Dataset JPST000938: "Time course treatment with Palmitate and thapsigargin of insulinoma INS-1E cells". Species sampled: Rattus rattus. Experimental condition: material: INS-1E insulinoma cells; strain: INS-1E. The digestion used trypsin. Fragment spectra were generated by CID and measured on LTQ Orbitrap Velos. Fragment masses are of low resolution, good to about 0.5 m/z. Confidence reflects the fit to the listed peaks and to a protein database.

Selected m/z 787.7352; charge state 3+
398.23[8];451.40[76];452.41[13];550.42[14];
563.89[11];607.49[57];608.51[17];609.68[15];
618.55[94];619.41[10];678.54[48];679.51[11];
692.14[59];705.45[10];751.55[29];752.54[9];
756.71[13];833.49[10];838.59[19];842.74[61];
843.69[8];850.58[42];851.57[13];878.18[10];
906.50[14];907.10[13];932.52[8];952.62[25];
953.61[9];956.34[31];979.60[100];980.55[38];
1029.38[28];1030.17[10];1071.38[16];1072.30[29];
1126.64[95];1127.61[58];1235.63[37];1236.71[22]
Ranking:
- [iTRAQ8plex]-SSSNAVEFPDANC[Carbamidomethyl]AGVK[iTRAQ8plex] | confident
Mods: an iTRAQ 8-plex tag on the N-terminus, carbamidomethylation on C13 and an iTRAQ 8-plex tag on K17 | Formula: C86[13C]14H161N27[15N]2O34S | Calculated mass: 2360.1892 Da | Mass error: -2.3 ppm | Intensity explained: 88% | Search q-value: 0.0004 | Protein match: Leucine zipper protein 1 (Luzp1, Q9ESV1) | Position in protein: 724-740
Interpreted peaks:
398.23[8] ?;451.40[76] y1;452.41[13] y1 13C;550.42[14] y2;
563.89[11] b8^2;607.49[57] y3;608.51[17] y3 13C;609.68[15] ?;
618.55[94] y9^2;619.41[10] ?;678.54[48] y4;679.51[11] y4 13C;
692.14[59] y10^2;705.45[10] b11^2;751.55[29] b5;752.54[9] b5 13C;
756.71[13] y11^2;833.49[10] b6-17 or b13-18^2;838.59[19] y5;842.74[61] b13^2;
843.69[8] ?;850.58[42] b6;851.57[13] b6 13C;878.18[10] b14^2;
906.50[14] b15^2;907.10[13] ?;932.52[8] ?;952.62[25] y6;
953.61[9] y6 13C;956.34[31] b16^2;979.60[100] b7;980.55[38] b7 13C;
1029.38[28] ?;1030.17[10] ?;1071.38[16] ?;1072.30[29] ?;
1126.64[95] b8;1127.61[58] b8 13C;1235.63[37] y9;1236.71[22] y9 13C